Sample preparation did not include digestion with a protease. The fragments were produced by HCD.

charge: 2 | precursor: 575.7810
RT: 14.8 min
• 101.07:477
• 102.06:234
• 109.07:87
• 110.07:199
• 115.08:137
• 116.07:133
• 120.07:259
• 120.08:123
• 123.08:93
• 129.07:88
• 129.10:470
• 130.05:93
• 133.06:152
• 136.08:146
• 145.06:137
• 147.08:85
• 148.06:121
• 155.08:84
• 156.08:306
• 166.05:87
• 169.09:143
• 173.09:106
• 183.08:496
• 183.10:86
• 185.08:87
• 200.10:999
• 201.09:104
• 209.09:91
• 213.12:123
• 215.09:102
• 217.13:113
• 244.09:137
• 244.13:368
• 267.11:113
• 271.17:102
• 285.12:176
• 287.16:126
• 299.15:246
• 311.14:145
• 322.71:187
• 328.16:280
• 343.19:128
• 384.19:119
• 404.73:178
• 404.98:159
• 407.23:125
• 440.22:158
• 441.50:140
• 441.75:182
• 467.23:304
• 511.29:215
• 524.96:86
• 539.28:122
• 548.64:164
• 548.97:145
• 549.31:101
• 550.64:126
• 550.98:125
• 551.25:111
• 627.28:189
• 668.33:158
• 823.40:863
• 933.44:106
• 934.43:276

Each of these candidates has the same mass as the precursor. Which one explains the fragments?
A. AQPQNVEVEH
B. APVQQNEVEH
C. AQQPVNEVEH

Select C (AQQPVNEVEH).

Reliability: 0.99
Identified fragments: 101.07 is immonium Q | 102.06 is immonium E | 110.07 is immonium H | 156.08 is y1 | 183.08 is b2-NH3 | 200.10 is b2 | 267.11 is y2-H2O | 285.12 is y2 | 311.14 is b3-NH3 | 328.16 is b3 | 384.19 is y3 | 440.22 is PVNE internal | 467.23 is y8-H2O^2+ | 539.28 is PVNEV internal | 627.28 is y5 | 668.33 is PVNEVE internal | 823.40 is y7 | 933.44 is y8-H2O | 934.43 is y8-NH3